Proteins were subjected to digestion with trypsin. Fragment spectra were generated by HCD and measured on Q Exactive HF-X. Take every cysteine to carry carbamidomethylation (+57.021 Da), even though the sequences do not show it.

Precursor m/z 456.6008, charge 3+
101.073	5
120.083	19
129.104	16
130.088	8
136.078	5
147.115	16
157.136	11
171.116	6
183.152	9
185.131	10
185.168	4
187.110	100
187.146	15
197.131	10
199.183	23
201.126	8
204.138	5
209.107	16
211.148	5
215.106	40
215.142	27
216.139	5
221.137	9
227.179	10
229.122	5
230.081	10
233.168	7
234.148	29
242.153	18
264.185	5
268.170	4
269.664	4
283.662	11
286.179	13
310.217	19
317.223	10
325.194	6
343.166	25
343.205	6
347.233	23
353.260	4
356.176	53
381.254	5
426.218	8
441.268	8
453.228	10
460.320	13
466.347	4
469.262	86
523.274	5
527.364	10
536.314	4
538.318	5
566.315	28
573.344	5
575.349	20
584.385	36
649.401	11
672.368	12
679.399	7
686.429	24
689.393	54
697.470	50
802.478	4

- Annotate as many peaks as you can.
  147.12 (y1 +K); 234.15 (y2 +S); 347.23 (y3 +L); 460.32 (y4 +L); 575.35 (y5 +D); 689.39 (y6 +N); 802.48 (y7 +I); 209.11 (b2 +AH); 356.18 (b3 +F); 469.26 (b4 +I); 566.32 (b5 +P); 283.66 (b5++); 679.40 (b6 +I); 129.10 (y1-H2O); 130.09 (y1-NH3); 216.14 (y2-H2O); 672.37 (y6-NH3); 441.27 (y8-H2O++); 538.32 (a5); 325.19 (PIN internal); 343.17 (IND internal); 120.08 (F immonium)

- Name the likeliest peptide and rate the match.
  AHFIPINDLLSK (0.99)